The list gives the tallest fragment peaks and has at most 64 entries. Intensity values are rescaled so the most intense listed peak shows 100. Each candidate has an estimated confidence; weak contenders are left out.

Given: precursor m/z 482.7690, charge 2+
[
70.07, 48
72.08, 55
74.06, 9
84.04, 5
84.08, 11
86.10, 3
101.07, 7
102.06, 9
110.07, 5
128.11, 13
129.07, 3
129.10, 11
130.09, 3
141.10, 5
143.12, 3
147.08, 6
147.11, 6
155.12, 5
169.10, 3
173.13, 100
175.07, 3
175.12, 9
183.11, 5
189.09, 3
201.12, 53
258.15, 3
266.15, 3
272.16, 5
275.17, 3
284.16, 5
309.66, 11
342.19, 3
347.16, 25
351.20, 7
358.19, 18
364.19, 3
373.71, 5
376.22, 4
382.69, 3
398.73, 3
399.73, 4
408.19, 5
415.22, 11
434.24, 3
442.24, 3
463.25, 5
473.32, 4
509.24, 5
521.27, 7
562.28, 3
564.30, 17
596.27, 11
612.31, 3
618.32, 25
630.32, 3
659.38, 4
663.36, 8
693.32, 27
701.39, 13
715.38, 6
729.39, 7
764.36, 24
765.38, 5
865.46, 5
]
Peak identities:
147.11: y1 +K
275.17: y2 +Q
376.22: y3 +T
463.25: y4 +S
564.30: y5 +T
663.36: y6 +V
865.46: y8 +TT
201.12: b2 +VT
129.10: y1-H2O
130.09: y1-NH3
258.15: y2-NH3
373.71: y7-H2O++
183.11: b2-H2O
284.16: b3-H2O
173.13: a2
72.08: immonium V
74.06: immonium T
84.04: immonium Q-NH3
84.08: immonium K-NH3
101.07: immonium Q
Likeliest peptide: VTTVTSTQK (prob. 99%)
Elemental formula: C40H73N11O16; Precursor error: -0.2 ppm; Backbone bonds with an ion: 8 of 8; Protein match: KAT8 regulatory NSL complex subunit 3 (Kansl3, A2RSY1); Protein positions: 545-553; Protein's organism: Mus musculus; Order not fixed by the main ion series: none
Likely co-fragmented peptide: KREESVPPSSTAR (3+), giving y1 175.12, y4 434.24, y5 521.27, y6 618.32, b5 630.32, y7 715.38, b6 729.39

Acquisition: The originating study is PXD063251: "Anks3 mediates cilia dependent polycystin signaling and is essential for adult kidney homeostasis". Derived from Mus musculus. Sample details: strain: Pkd1 flox/flox; Pax8rtTA; TetOCre; material: primary kidney cell culture; extract: anti-Anks3 immunoprecipitate, 75 kDa gel band. The peptides result from digestion with trypsin. Note that the instrument was Q Exactive Plus.